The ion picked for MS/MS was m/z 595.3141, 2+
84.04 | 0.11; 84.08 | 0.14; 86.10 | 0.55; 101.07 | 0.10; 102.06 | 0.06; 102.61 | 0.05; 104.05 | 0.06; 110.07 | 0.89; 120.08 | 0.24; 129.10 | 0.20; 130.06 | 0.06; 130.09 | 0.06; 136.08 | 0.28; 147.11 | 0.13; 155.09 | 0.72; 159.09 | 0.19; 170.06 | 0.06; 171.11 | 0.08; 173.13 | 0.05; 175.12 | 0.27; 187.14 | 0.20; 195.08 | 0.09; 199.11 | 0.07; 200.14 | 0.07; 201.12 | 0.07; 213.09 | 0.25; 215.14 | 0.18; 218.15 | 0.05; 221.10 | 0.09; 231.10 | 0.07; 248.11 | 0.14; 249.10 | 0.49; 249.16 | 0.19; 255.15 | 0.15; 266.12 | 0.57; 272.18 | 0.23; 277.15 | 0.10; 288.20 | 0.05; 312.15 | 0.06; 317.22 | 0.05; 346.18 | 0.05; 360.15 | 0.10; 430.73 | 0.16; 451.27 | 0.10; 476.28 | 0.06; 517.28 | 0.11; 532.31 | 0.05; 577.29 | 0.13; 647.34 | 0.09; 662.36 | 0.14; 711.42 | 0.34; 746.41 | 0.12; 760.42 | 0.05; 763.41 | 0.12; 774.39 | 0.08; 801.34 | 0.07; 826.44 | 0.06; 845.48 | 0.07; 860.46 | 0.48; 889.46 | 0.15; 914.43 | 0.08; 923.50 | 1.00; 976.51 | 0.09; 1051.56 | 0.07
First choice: ETVPTWSTIR, 0.99
Mods: none
Calculated mass: 1188.6139 Da
Precursor error: -0.2 ppm
Bonds covered: 7 of 9
Protein: Ral GTPase-activating protein subunit alpha-1 (Ralgapa1, Q6GYP7)
Taxon: Mus musculus
Stretches of unproven order: E1-T2, S7-T8
What each peak is:
| m/z | ion |
|---|---|
| 86.10 | imm L/I |
| 860.46 | y7 |
| 175.12 | y1 |
| 213.09 | b2-H2O |
| 159.09 | imm W |
| 430.73 | y7++ |
| 662.36 | y5 |
| 763.41 | y6 |
| 84.04 | imm E-H2O |
| 231.10 | b2 |
| 312.15 | b3-H2O |
| 476.28 | y4 |
| 102.06 | a1 |
| 288.20 | y2 |

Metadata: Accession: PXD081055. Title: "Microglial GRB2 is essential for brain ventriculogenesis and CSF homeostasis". Sample species: Mus musculus. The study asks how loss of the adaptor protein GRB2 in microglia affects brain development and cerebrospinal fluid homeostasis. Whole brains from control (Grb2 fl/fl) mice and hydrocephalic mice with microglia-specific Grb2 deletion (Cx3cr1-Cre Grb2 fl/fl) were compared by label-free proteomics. Whole brain lysed in RIPA, reduced, alkylated, chloroform/methanol precipitated, LysC/trypsin digested, C18 desalted; nanoLC (nanoACQUITY C18, 180 min gradient) on Q Exactive Plus, data-dependent top-20 HCD, label-free quantification. Sample conditions: material: whole brain; genotype: wild type (Grb2 fl/fl control). Proteolysis was carried out with trypsin. Fragment spectra were generated by HCD and measured on Q Exactive Plus.